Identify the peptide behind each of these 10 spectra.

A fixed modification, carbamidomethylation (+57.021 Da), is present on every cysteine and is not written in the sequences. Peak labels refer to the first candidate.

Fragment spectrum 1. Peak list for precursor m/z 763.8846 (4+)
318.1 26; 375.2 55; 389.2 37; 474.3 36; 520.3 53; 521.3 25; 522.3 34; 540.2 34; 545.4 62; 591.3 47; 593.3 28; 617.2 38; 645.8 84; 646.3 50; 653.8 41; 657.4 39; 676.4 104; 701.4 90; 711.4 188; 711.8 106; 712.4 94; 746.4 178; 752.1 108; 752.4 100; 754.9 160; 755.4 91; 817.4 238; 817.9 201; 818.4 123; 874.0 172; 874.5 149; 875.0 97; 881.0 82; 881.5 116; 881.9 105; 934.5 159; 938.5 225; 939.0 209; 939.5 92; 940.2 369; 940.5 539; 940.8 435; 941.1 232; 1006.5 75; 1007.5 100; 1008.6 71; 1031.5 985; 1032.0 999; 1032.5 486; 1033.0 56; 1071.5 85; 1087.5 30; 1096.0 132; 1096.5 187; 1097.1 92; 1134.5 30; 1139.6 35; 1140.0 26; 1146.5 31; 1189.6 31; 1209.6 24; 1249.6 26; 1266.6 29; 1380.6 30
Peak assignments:
m/z 474.3: y4
m/z 545.4: y5 +A
m/z 676.4: y6 +M
m/z 1134.5: y10
m/z 645.8: y11^2 +R
m/z 711.4: y12^2 +M
m/z 817.4: y14^2 +LV
m/z 874.0: y15^2 +L
m/z 938.5: y16^2 +E
m/z 1032.0: y18^2 +GE
m/z 1096.5: y19^2 +E
m/z 1209.6: y21^2 +KV
m/z 940.5: y25^3
m/z 522.3: b5
m/z 653.8: b12^2
m/z 881.9: b16^2
m/z 1139.6: b20^2
m/z 752.1: y13-H2O^2
m/z 617.2: b6-H2O
m/z 746.4: b7-NH3
m/z 701.4: b13-H2O^2
Sequence: YAGTEIKVEGEELLVMREDDVMAVIDK
Probability correct: 0.99
Modifications: none
Calculated monoisotopic mass: 3051.5144 Da
Mass error: -1.7 ppm
Cleavages seen: 15 of 26
Source protein: Co-chaperonin GroES (groES, A0A1E7YR33)
Order not fixed by the main ion series: Y1-A2, G3-E5, K7-V8, G10-E11, L14-V15, E18-D20, V24-K27

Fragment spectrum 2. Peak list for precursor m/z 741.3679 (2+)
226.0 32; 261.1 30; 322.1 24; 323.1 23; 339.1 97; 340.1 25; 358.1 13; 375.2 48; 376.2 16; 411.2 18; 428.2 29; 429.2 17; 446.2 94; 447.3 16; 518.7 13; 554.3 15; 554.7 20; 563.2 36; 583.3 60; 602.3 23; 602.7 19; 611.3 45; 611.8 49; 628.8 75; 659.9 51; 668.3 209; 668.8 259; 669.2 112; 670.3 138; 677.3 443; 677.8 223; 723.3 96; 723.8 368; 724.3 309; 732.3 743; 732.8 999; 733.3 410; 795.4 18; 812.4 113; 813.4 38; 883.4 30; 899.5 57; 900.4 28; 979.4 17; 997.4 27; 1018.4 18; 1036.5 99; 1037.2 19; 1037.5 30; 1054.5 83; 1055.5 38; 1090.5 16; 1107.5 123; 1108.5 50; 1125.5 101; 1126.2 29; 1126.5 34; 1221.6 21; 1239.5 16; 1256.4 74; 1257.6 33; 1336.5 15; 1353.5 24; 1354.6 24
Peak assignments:
m/z 261.1: y2 +NK
m/z 375.2: y3 +N
m/z 446.2: y4 +A
m/z 583.3: y5 +H
m/z 670.3: y6 +S
m/z 883.4: y8 +NV
m/z 997.4: y9 +N
m/z 1054.5: y10 +G
m/z 1125.5: y11 +A
m/z 563.2: y11^2
m/z 1256.4: y12 +M
m/z 628.8: y12^2
m/z 1353.5: y13 +P
m/z 677.3: y13^2
m/z 226.0: b2 +KP
m/z 812.4: b8
m/z 899.5: b9 +S
m/z 1036.5: b10 +H
m/z 1107.5: b11 +A
m/z 1221.6: b12 +N
m/z 611.3: b12^2
m/z 979.4: y9-H2O
m/z 339.1: b3-H2O
m/z 411.2: b4-NH3
m/z 795.4: b8-NH3
m/z 1018.4: b10-H2O
m/z 1090.5: b11-NH3
m/z 668.3: b13^2 or y13-H2O^2
m/z 732.8: precursor-H2O^2
m/z 376.2: y3 13C
m/z 447.3: y4 13C
m/z 813.4: b8 13C
m/z 900.4: b9 13C
m/z 1055.5: y10 13C
m/z 1257.6: y12 13C
m/z 1354.6: y13 13C
Sequence: KPMAGNNVSHANNK
Probability correct: 0.99
Modifications: none
Calculated monoisotopic mass: 1480.7205 Da
Mass error: +0.5 ppm
Cleavages seen: 11 of 13
Source protein: Large ribosomal subunit protein bL28 (rpmB, A0A1E7YM95)
Order not fixed by the main ion series: N7-V8, N13-K14

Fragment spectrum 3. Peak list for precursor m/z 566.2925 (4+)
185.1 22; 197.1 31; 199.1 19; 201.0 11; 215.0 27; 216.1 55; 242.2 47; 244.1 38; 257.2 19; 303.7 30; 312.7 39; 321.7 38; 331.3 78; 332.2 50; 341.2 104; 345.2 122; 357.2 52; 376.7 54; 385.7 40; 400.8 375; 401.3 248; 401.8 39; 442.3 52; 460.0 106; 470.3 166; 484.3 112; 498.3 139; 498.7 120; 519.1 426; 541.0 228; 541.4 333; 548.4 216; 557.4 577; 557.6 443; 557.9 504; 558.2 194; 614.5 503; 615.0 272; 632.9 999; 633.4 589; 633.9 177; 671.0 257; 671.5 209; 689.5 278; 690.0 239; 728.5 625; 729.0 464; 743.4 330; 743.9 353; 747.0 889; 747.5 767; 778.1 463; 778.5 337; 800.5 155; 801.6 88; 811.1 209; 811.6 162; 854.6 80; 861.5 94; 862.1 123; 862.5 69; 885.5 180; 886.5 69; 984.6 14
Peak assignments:
m/z 632.9: y11^2
m/z 689.5: y12^2 +L
m/z 460.0: y12^3
m/z 747.0: y13^2 +D
m/z 498.3: y13^3
m/z 811.1: y15^2 +GA
m/z 861.5: y16^2 +T
m/z 216.1: b2 +NT
m/z 345.2: b3 +E
m/z 442.3: b4 +P
m/z 541.4: b5 +V
m/z 885.5: b9
m/z 557.4: b11^2 +LD
m/z 614.5: b12^2 +N
m/z 548.4: b11-H2O^2
m/z 886.5: b9 13C
Sequence: NTEPVTGADLDNAVQALLQHR
Probability correct: 0.90
Modifications: none
Calculated monoisotopic mass: 2261.1400 Da
Mass error: +0.4 ppm
Cleavages seen: 10 of 20
Source protein: Alkyl hydroperoxide reductase (BAE27_14375, A0A1E7YTC9)
Order not fixed by the main ion series: N1-T2, G7-A8, A13-R21

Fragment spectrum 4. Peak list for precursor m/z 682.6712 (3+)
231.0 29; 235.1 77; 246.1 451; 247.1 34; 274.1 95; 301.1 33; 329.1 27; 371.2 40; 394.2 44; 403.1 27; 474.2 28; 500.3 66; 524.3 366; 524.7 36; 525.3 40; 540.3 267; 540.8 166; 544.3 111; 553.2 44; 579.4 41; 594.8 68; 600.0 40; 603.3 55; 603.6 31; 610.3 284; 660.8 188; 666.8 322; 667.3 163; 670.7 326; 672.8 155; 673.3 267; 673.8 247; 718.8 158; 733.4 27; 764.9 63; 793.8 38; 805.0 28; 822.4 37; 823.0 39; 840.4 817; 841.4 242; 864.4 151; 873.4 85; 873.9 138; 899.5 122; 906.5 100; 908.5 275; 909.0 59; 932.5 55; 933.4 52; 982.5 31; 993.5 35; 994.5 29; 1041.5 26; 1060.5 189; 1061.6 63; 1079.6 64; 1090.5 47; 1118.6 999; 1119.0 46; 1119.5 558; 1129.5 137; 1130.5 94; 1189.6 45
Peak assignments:
m/z 610.3: y6
m/z 840.4: y8 +ET
m/z 764.9: y15^2
m/z 908.5: y18^2 +ATD
m/z 231.0: b2 +TE
m/z 403.1: b4 +AT
m/z 474.2: b9^2
m/z 553.2: b11^2 +SA
m/z 718.8: b14^2 +TET
m/z 899.5: y18-H2O^2
m/z 500.3: b5-H2O
m/z 544.3: b11-H2O^2
m/z 274.1: a3
m/z 841.4: y8 13C
Sequence: TEATDARTTSATETPAPTPK
Probability correct: 0.90
Modifications: none
Calculated monoisotopic mass: 2044.9913 Da
Mass error: +0.2 ppm
Cleavages seen: 7 of 19
Source protein: Dihydrolipoamide acetyltransferase component of pyruvate dehydrogenase complex (BAE27_02755, A0A1E7YQM2)
Order not fixed by the main ion series: T1-E2, A3-T4, A6-T9, S10-A11, E13-T14, P15-K20

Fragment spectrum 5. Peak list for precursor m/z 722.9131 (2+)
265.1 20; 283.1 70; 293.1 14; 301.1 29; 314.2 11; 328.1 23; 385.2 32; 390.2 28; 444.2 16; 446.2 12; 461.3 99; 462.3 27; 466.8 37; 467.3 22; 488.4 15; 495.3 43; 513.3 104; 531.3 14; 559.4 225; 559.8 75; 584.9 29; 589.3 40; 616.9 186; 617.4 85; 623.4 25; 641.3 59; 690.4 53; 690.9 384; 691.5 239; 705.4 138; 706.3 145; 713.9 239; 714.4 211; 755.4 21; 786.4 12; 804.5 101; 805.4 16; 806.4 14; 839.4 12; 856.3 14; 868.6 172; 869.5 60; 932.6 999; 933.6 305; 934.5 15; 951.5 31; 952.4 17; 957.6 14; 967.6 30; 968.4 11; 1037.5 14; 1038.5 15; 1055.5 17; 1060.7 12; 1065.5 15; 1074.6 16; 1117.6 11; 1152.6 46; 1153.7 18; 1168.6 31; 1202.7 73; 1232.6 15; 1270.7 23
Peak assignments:
m/z 932.6: y8
m/z 466.8: y8^2
m/z 559.4: y10^2 +GK
m/z 616.9: y11^2 +D
m/z 328.1: b3 +IVD
m/z 385.2: b4 +G
m/z 513.3: b5 +K
m/z 1270.7: b12
m/z 495.3: b5-H2O
m/z 713.9: precursor-H2O^2
m/z 933.6: y8 13C
Sequence: IVDGKPTM[+15.9949]VTLVR
Probability correct: 0.99
Modifications: oxidation on M8
Calculated monoisotopic mass: 1443.8119 Da
Mass error: -0.2 ppm
Cleavages seen: 5 of 12
Source protein: TetH (tetH, A4ZV25)
Order not fixed by the main ion series: I1-V2, P6-V12

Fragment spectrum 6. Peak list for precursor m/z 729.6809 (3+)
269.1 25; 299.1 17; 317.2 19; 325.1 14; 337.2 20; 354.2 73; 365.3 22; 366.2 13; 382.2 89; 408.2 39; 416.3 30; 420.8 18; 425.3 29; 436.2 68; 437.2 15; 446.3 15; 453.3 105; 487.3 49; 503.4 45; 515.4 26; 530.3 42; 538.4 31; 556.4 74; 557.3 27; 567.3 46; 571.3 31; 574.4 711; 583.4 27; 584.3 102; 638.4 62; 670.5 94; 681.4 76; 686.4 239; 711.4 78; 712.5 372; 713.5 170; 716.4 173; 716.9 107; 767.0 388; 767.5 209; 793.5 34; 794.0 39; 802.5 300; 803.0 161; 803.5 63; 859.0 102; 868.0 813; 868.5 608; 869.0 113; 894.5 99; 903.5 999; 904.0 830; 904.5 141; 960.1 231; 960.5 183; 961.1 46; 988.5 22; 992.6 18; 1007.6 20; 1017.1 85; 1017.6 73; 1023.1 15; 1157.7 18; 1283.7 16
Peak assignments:
m/z 317.2: y3 +AAR
m/z 446.3: y4 +E
m/z 503.4: y5 +G
m/z 716.4: y14^2
m/z 767.0: y15^2 +T
m/z 802.5: y16^2 +A
m/z 868.0: y17^2 +M
m/z 903.5: y18^2 +A
m/z 960.1: y19^2 +I
m/z 1017.1: y20^2 +N
m/z 269.1: b3 +GPN
m/z 382.2: b4 +I
m/z 453.3: b5 +A
m/z 584.3: b6 +M
m/z 686.4: y7-NH3
m/z 793.5: y16-H2O^2
m/z 859.0: y17-H2O^2
m/z 894.5: y18-H2O^2
m/z 365.3: b4-NH3
m/z 436.2: b5-NH3
m/z 567.3: b6-NH3
m/z 638.4: b7-NH3
m/z 425.3: a5
m/z 556.4: a6
m/z 437.2: b5-NH3 13C
Sequence: GPNIAMATACSTATHSIGEAAR
Probability correct: 0.99
Modifications: only the fixed ones
Calculated monoisotopic mass: 2186.0208 Da
Mass error: +0.0 ppm
Cleavages seen: 10 of 21
Source protein: 3-oxoacyl-[acyl-carrier-protein] synthase 2 (BAE27_00515, A0A1E7YRC1)
Order not fixed by the main ion series: G1-P2, A9-I17, A20-R22

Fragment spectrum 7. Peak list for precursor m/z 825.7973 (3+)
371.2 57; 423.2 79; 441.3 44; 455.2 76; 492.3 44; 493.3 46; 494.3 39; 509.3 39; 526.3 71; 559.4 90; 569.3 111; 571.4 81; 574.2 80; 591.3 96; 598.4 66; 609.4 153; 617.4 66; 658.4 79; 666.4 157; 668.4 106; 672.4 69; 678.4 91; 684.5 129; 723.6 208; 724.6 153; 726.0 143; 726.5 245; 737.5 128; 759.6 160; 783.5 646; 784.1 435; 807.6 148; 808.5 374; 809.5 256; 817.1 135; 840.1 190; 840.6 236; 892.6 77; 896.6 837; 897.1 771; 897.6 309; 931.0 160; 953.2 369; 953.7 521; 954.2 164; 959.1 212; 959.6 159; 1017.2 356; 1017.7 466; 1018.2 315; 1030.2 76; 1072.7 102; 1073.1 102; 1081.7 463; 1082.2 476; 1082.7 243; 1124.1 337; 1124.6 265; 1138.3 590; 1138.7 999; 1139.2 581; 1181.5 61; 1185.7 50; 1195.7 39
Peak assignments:
m/z 726.0: y13^2
m/z 783.5: y14^2 +D
m/z 840.1: y15^2 +L
m/z 896.6: y16^2 +L
m/z 953.2: y17^2 +I
m/z 1017.2: y18^2 +Q
m/z 678.4: y18^3
m/z 1081.7: y19^2 +E
m/z 1138.3: y20^2 +L
m/z 571.4: b5
m/z 684.5: b6 +I
m/z 1072.7: y19-H2O^2
m/z 1185.7: y21-H2O^2
m/z 666.4: b6-H2O
m/z 892.6: b8-H2O
m/z 759.6: b13-H2O^2 or y20^3
Sequence: SILEQILLDSMYELPSLVGVKK
Probability correct: 0.90
Modifications: none
Calculated monoisotopic mass: 2474.3706 Da
Mass error: -0.2 ppm
Cleavages seen: 8 of 21
Source protein: ATP-dependent Clp protease ATP-binding subunit ClpX (clpX, A0A1E7YN30)
Order not fixed by the main ion series: S1-I2, S10-K22

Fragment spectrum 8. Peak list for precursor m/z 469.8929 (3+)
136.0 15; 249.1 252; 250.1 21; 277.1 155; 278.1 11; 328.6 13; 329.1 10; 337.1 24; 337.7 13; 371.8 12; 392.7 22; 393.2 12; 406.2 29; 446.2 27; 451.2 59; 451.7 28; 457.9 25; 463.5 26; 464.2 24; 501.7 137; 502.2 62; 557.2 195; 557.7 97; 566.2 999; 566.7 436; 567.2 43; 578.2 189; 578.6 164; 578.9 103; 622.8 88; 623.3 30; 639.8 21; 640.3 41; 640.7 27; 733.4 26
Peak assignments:
m/z 451.2: y8^2
m/z 501.7: y9^2 +T
m/z 566.2: y10^2 +E
m/z 622.8: y11^2 +L
m/z 277.1: b2 +YL
m/z 406.2: b3 +E
m/z 557.2: y10-H2O^2
m/z 249.1: a2
Sequence: YLETGNAHEFAR
Probability correct: 0.90
Modifications: none
Calculated monoisotopic mass: 1406.6579 Da
Mass error: -0.7 ppm
Cleavages seen: 4 of 11
Source protein: Carboxysome shell protein (BAE27_10680, A0A1E7YL28)
Order not fixed by the main ion series: G5-R12

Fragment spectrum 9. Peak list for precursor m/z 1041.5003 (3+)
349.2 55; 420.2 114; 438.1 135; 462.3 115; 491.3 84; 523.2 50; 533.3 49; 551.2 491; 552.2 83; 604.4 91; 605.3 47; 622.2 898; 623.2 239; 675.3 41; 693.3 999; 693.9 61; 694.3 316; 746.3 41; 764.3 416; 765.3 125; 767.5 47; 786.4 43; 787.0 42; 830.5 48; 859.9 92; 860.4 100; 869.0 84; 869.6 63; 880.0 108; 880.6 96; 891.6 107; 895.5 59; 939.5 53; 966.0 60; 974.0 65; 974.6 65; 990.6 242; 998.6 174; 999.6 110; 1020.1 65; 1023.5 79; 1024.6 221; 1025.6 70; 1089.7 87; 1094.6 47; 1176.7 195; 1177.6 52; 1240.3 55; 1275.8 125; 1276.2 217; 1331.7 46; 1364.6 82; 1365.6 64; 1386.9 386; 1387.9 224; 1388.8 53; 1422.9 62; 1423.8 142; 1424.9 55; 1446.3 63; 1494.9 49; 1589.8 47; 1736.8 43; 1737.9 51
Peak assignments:
m/z 891.6: y8
m/z 990.6: y9 +V
m/z 1089.7: y10 +V
m/z 1176.7: y11 +S
m/z 1386.9: y13 +PI
m/z 693.9: y13^2
m/z 767.5: y14^2 +F
m/z 880.0: y16^2 +PQ
m/z 1275.8: y23^2
m/z 1364.6: b12
m/z 1589.8: b14 +PQ
m/z 1736.8: b15 +F
m/z 869.0: b15^2
m/z 974.0: b17^2 +PI
m/z 786.4: b14-H2O^2
m/z 859.9: b15-H2O^2
m/z 1177.6: y11 13C
m/z 1365.6: b12 13C
m/z 1387.9: y13 13C
m/z 1737.9: b15 13C
Sequence: TNTQQPEHPDDTPQFPISVVEQETGISK
Probability correct: 0.90
Modifications: none
Calculated monoisotopic mass: 3121.4840 Da
Mass error: -1.6 ppm
Cleavages seen: 8 of 27
Source protein: MerR family transcriptional regulator (BAE27_00790, A0A1E7YR97)
Order not fixed by the main ion series: T1-Q5, P6-T12, P13-Q14, P16-I17, E21-K28

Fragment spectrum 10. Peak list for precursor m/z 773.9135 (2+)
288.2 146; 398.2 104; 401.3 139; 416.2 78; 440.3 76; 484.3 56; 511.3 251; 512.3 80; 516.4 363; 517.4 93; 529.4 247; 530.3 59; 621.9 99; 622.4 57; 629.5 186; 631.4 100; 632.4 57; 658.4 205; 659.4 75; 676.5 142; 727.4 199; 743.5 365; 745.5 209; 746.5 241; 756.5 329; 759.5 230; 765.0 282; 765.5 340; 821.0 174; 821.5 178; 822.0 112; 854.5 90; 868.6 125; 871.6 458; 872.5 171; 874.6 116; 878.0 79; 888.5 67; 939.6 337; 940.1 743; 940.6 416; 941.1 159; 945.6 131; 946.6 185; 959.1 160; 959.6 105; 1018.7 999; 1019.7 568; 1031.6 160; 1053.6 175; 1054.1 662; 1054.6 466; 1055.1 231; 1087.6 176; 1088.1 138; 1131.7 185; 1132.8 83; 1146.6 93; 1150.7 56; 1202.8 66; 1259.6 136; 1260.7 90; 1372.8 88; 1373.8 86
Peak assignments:
m/z 288.2: y2 +LR
m/z 401.3: y3 +I
m/z 516.4: y4 +D
m/z 629.5: y5 +I
m/z 743.5: y6 +N
m/z 871.6: y7 +Q
m/z 1018.7: y8 +F
m/z 1131.7: y9 +I
m/z 1202.8: y10 +A
m/z 745.5: y13^2 +TAD
m/z 416.2: b5
m/z 529.4: b6 +I
m/z 676.5: b7 +F
m/z 1031.6: b10 +QNI
m/z 1146.6: b11 +D
m/z 1259.6: b12 +I
m/z 1372.8: b13 +L
m/z 854.5: y7-NH3
m/z 398.2: b5-H2O
m/z 511.3: b6-H2O
m/z 658.4: b7-H2O
m/z 765.0: precursor-H2O^2
m/z 512.3: b6-H2O 13C
m/z 517.4: y4 13C
m/z 530.3: b6 13C
m/z 872.5: y7 13C
m/z 1019.7: y8 13C
m/z 1132.8: y9 13C
m/z 1260.7: b12 13C
m/z 1373.8: b13 13C
Sequence: GTADAIFQNIDILR
Probability correct: 0.99
Modifications: none
Calculated monoisotopic mass: 1545.8151 Da
Mass error: -1.7 ppm
Cleavages seen: 11 of 13
Source protein: Glucose-1-phosphate adenylyltransferase (glgC, A0A1E7YM30)
Order not fixed by the main ion series: T2-D4

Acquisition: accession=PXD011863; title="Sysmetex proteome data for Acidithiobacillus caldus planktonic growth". The sample derives from Acidithiobacillus caldus. Part of a biomining project studying planktonic and mineral-attached (biofilm) cells of acidophilic bacteria during chalcopyrite bioleaching, alone or in combinations and inoculation orders. This dataset holds proteomes of planktonic Acidithiobacillus caldus cells. The peptides come from proteins digested with trypsin. Acquisition was done on LTQ Orbitrap Elite. Fragments were measured at unit resolution, so match them within 0.5 m/z.